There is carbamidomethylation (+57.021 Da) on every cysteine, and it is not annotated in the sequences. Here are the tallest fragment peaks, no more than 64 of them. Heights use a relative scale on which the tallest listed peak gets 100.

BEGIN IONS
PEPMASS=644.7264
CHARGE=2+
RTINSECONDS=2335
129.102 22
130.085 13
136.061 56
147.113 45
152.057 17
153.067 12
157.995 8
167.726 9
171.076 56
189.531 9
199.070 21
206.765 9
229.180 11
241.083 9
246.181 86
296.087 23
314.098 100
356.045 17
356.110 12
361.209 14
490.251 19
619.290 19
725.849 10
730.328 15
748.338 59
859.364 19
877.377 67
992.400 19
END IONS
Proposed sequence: S(ph)EDEEEEDVK
Conf.: very strong, 99%
Calculated monoisotopic mass: 1287.4392 Da
Precursor mass error: -0.7 ppm
Protein: Nucleophosmin (NPM1, P06748)
Species: Homo sapiens
Observed mass: 1287.438 Da
Peptide ends: one end was not made by the enzyme
Residues the ladder does not order: S1-E2
Identified fragments: 129.102 (y1-H2O); 130.085 (y1-NH3); 147.113 (y1); 199.070 (b2-H3PO4); 246.181 (y2); 314.098 (b3-H3PO4); 361.209 (y3); 490.251 (y4); 619.290 (y5); 730.328 (y6-H2O); 748.338 (y6); 859.364 (y7-H2O); 877.377 (y7); 992.400 (y8)

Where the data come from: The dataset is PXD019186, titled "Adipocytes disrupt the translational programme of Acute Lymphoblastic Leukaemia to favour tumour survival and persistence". Taxon: Homo sapiens. Conditions of this sample: strain: Nalm-6; material: leukaemia cells isolated from co-culture; health: acute lymphoblastic leukaemia; medium: RPMI 1640 with 10% FBS; extract: phosphopeptides (TiO2 enrichment). Peptides were generated by digestion with trypsin. For these measurements the instrument was Q Exactive.